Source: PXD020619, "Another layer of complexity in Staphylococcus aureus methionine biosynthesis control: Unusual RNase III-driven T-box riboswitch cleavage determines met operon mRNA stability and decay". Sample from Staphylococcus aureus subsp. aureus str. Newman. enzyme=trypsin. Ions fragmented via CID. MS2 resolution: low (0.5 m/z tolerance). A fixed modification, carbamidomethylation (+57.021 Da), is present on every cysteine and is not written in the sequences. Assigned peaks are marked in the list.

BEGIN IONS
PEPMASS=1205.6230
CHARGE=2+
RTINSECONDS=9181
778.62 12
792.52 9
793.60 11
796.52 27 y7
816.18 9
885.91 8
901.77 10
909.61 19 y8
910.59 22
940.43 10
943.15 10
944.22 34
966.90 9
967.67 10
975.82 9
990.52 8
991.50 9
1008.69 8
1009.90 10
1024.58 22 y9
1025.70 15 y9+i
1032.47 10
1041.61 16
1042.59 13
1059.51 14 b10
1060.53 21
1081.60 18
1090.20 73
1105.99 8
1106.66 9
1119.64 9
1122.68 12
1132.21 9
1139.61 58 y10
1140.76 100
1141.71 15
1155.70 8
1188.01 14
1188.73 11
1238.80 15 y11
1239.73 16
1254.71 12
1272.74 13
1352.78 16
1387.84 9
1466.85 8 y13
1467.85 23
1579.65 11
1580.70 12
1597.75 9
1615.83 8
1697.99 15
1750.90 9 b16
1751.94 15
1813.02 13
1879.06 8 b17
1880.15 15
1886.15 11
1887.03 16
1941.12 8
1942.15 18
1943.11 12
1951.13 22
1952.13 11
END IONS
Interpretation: ISVGIEDTEDLVDDLK[+8.0142]QALDTL (prob. 99%)
PTMs: a heavy SILAC label on K16
Calculated monoisotopic mass: 2409.2254 Da
Error: +2.5 ppm
Protein match: Cystathionine gamma-synthase (metB, A0A0H3K724)
Protein positions: 359-380